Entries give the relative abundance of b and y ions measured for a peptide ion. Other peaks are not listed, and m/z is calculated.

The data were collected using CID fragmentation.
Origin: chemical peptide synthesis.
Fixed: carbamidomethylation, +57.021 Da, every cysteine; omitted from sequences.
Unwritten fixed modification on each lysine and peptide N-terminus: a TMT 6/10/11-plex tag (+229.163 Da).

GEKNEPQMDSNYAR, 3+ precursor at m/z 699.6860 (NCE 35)
(246.156 | 1) = y2
(287.192 | 1) = b1
(387.250 | 2) = b3++
(409.219 | 2) = y3
(416.234 | 8) = b2
(444.271 | 20) = b4++
(492.714 | 1) = y8++
(508.792 | 96) = b5++
(523.262 | 2) = y4
(541.240 | 6) = y9++
(557.319 | 8) = b6++
(610.294 | 74) = y5
(621.348 | 30) = b7++
(662.783 | 5) = y11++
(686.868 | 24) = b8++
(725.321 | 7) = y6
(744.382 | 100) = b9++
(773.492 | 3) = b3
(787.898 | 5) = b10++
(841.412 | 12) = y12++
(844.919 | 20) = b11++
(856.362 | 12) = y7
(887.535 | 3) = b4
(905.933 | 3) = y13++
(926.451 | 18) = b12++
(961.970 | 28) = b13++
(984.420 | 7) = y8
(1016.578 | 11) = b5
(1081.473 | 56) = y9
(1210.516 | 3) = y10
(1241.689 | 4) = b7
(1324.559 | 2) = y11

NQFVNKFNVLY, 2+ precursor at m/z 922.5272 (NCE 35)
(344.213 | 3) = b1
(472.272 | 15) = b2
(506.805 | 1) = y6++
(595.358 | 11) = b6++
(619.340 | 14) = b3
(655.345 | 7) = y5
(668.893 | 15) = b7++
(718.409 | 12) = b4
(725.914 | 98) = b8++
(775.448 | 100) = b9++
(831.990 | 97) = b10++
(832.451 | 67) = b5
(1012.603 | 4) = y6
(1126.646 | 11) = y7
(1189.709 | 3) = b6
(1225.714 | 6) = y8
(1336.778 | 2) = b7
(1372.783 | 5) = y9
(1450.821 | 1) = b8
(1500.841 | 2) = y10

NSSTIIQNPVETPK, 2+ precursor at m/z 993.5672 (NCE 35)
(344.213 | 6) = b1
(376.276 | 34) = y1
(431.245 | 6) = b2
(473.328 | 100) = y2
(518.277 | 9) = b3
(574.376 | 48) = y3
(619.325 | 27) = b4
(627.866 | 2) = y9++
(703.419 | 29) = y4
(732.409 | 63) = b5
(734.932 | 4) = y11++
(778.448 | 1) = y12++
(802.487 | 7) = y5
(821.964 | 3) = y13++
(845.493 | 58) = b6
(899.540 | 96) = y6
(973.552 | 53) = b7
(1013.583 | 34) = y7
(1087.594 | 91) = b8
(1141.641 | 27) = y8
(1184.647 | 6) = b9
(1254.725 | 40) = y9
(1283.716 | 21) = b10
(1367.810 | 10) = y10
(1412.758 | 55) = b11
(1468.857 | 8) = y11
(1513.806 | 53) = b12
(1555.889 | 7) = y12
(1610.859 | 2) = b13
(1642.921 | 5) = y13

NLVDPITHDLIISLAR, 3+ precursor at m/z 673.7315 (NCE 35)
(246.156 | 2) = y2
(344.213 | 30) = b1
(359.240 | 6) = y3
(446.272 | 30) = y4
(457.297 | 48) = b2
(519.309 | 54) = y9++
(556.366 | 53) = b3
(559.356 | 57) = y5
(560.322 | 22) = b8++
(569.833 | 57) = y10++
(617.835 | 100) = b9++
(626.375 | 7) = y11++
(730.919 | 22) = b11++
(732.414 | 2) = y13++
(768.445 | 9) = b5
(781.949 | 1) = y14++
(785.524 | 55) = y7
(787.461 | 16) = b12++
(830.977 | 4) = b13++
(838.491 | 1) = y15++
(881.529 | 32) = b6
(887.519 | 1) = b14++
(900.551 | 75) = y8
(923.038 | 5) = b15++
(982.577 | 19) = b7
(1037.610 | 32) = y9
(1138.658 | 30) = y10
(1251.742 | 1) = y11

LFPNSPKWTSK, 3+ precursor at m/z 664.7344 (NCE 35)
(343.254 | 35) = b1
(376.276 | 15) = y1
(463.308 | 16) = y2
(490.323 | 45) = b2
(554.350 | 2) = y5++
(564.355 | 18) = y3
(587.375 | 2) = b3
(602.876 | 53) = y6++
(621.884 | 34) = b7++
(646.392 | 34) = y7++
(701.418 | 12) = b4
(703.414 | 9) = y8++
(714.924 | 16) = b8++
(750.435 | 19) = y4
(751.940 | 97) = y9++
(765.448 | 12) = b9++
(788.450 | 11) = b5
(808.964 | 5) = b10++
(825.474 | 100) = y10++
(885.503 | 2) = b6
(1107.693 | 2) = y5
(1204.745 | 3) = y6
(1291.777 | 1) = y7

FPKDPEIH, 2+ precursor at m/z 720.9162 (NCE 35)
(269.161 | 8) = y2
(377.239 | 14) = b1
(398.203 | 1) = y3
(474.291 | 88) = b2
(495.256 | 53) = y4
(532.801 | 4) = y7++
(586.839 | 63) = b6++
(643.381 | 68) = b7++
(831.549 | 3) = b3
(946.576 | 100) = b4
(1064.594 | 24) = y7
(1172.672 | 6) = b6
(1285.756 | 13) = b7